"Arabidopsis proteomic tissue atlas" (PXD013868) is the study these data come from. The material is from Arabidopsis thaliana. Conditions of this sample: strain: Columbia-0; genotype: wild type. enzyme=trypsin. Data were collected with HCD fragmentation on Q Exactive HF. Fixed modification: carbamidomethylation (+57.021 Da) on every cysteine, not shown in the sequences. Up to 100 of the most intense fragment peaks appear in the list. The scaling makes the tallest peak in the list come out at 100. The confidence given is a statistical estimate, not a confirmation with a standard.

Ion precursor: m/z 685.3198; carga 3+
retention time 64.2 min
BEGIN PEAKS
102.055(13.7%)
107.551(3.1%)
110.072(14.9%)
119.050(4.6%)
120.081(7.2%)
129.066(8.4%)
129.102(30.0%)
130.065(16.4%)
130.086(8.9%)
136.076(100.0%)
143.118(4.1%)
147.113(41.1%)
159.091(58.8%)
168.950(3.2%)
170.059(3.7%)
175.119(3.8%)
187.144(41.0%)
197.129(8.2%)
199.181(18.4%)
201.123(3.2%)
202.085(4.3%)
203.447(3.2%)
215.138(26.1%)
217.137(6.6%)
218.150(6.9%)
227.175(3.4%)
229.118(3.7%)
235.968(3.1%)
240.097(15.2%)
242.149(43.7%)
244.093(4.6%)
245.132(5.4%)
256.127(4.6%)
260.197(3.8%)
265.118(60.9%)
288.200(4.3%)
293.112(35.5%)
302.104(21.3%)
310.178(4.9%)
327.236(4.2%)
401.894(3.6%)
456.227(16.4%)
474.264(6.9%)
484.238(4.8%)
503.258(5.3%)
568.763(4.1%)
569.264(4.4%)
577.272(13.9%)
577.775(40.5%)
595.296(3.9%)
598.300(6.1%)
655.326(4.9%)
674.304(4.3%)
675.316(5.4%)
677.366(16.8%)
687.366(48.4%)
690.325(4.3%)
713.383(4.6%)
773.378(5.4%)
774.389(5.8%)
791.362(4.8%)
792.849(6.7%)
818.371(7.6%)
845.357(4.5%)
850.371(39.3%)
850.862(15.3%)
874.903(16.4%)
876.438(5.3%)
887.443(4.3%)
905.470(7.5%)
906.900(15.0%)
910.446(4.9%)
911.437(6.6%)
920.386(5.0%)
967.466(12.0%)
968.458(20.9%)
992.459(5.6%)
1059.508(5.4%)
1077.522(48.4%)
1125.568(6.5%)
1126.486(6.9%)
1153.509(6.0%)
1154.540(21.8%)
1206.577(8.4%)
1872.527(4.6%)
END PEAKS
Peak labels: y1 +K at 147.113; y4 +NNV at 474.264; y9^2+ at 568.763; y13^2+ at 792.849; y14^2+ +D at 850.371; y15^2+ +L at 906.900; b2 +GA at 129.066; b3 +L at 242.149; y1-H2O at 129.102; y1-NH3 at 130.086; y15-CH4SO^2+ at 874.903; imm(E) at 102.055; imm(F) at 120.081; y9^2+ iso1 at 569.264
Putative IDs:
1. GALLDTEFAM[Oxidation]RDEDNNVK [90%]
Mods: oxidation on M10
Formula: C85H136N24O33S
Calculated monoisotopic mass: 2052.9422 Da
Backbone bonds with an ion: 7 of 17
Residues the ladder does not order: G1-A2, T6-A9, M10-D14, N15-V17